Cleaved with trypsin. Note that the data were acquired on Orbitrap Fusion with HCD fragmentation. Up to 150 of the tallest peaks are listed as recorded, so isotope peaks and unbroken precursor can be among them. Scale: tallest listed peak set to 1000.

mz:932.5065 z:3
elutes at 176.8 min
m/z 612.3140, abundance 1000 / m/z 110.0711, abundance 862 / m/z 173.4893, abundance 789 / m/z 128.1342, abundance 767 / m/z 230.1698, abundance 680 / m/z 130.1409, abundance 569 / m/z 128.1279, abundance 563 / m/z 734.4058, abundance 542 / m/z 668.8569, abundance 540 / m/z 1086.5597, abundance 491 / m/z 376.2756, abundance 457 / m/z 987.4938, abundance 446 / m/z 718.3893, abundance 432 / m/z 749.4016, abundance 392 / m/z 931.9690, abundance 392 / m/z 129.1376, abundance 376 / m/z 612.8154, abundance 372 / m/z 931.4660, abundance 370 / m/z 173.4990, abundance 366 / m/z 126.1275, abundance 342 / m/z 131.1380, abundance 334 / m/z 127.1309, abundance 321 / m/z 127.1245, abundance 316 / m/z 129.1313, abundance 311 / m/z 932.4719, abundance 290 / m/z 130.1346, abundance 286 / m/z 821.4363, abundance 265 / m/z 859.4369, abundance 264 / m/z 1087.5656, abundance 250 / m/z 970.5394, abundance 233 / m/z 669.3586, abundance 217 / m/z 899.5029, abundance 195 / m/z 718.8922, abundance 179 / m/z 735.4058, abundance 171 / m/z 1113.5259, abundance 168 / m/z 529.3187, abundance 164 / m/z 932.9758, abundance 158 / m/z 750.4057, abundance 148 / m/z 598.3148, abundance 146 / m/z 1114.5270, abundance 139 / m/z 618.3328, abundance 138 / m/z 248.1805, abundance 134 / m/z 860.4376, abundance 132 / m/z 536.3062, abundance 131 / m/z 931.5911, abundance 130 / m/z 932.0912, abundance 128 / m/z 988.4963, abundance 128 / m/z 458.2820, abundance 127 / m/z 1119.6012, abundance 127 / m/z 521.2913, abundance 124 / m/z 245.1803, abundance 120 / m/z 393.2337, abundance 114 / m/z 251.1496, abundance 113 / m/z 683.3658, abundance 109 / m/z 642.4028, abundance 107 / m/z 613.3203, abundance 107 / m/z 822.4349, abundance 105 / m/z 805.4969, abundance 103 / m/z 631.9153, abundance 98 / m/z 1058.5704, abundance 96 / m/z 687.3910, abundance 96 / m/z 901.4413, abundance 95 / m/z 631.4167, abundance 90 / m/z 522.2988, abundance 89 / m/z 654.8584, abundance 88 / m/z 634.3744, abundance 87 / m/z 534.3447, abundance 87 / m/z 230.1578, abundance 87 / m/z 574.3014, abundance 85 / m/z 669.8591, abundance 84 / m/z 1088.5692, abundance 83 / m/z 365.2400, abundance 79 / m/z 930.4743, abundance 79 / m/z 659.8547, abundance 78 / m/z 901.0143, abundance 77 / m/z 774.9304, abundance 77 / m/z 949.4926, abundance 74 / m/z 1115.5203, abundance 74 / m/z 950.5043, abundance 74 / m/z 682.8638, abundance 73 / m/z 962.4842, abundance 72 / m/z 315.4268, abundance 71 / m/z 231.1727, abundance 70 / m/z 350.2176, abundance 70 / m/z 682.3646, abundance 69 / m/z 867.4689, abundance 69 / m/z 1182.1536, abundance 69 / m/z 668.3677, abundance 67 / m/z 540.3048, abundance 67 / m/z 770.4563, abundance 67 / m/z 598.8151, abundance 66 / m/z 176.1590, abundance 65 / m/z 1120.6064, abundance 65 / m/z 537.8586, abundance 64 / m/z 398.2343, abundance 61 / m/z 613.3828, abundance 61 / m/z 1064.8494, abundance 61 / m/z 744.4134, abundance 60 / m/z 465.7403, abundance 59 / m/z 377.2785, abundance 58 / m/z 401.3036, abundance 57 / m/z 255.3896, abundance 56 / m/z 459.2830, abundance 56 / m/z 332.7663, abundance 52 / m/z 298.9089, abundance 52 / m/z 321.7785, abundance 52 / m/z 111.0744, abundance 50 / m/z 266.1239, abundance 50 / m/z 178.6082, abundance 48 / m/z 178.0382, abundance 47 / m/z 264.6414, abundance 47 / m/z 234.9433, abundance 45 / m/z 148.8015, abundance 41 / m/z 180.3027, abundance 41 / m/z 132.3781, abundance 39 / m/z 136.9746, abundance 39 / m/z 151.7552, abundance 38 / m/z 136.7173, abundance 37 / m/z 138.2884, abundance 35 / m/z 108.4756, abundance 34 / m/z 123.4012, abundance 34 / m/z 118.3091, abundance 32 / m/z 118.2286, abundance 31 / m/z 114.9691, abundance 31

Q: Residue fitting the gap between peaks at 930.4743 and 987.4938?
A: The peaks are 57.0195 apart, matching glycine (G) with residue mass 57.0215.

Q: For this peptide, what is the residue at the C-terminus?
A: Lysine, K.

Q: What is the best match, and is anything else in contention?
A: {"(tmt)-TNELGDAGVHLVLQGLQSPTC(cam)K(tmt)": "99%"}

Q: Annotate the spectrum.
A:
* 110.0711 = imm(H)
* 111.0744 = imm(H) M+1
* 126.1275 = reporter
* 127.1245 = reporter
* 127.1309 = reporter
* 128.1279 = reporter
* 128.1342 = reporter
* 129.1313 = reporter
* 129.1376 = reporter
* 130.1346 = reporter
* 130.1409 = reporter
* 131.1380 = reporter
* 230.1698 = tag ion
* 231.1727 = tag ion M+1
* 251.1496 = int. HL
* 350.2176 = int. VHL
* 376.2756 = y1
* 377.2785 = y1 M+1
* 536.3062 = y2
* 574.3014 = b3
* 612.3140 = b10^2+
* 612.8154 = b10^2+ M+1
* 613.3203 = b10^2+ M+2
* 659.8547 = b11-18^2+
* 668.8569 = b11^2+
* 669.3586 = b11^2+ M+1
* 669.8591 = b11^2+ M+2
* 687.3910 = b4
* 718.3893 = b12^2+
* 718.8922 = b12^2+ M+1
* 734.4058 = y4
* 735.4058 = y4 M+1
* 744.4134 = b5
* 774.9304 = b13^2+
* 821.4363 = y5
* 822.4349 = y21^3+
* 859.4369 = b6
* 860.4376 = b6 M+1
* 867.4689 = b15^2+
* 930.4743 = b7
* 949.4926 = y6
* 950.5043 = y6 M+1
* 987.4938 = b8
* 988.4963 = b8 M+1
* 1058.5704 = a9
* 1086.5597 = b9
* 1087.5656 = b9 M+1
* 1088.5692 = b9 M+2
* 1119.6012 = y8
* 1120.6064 = y8 M+1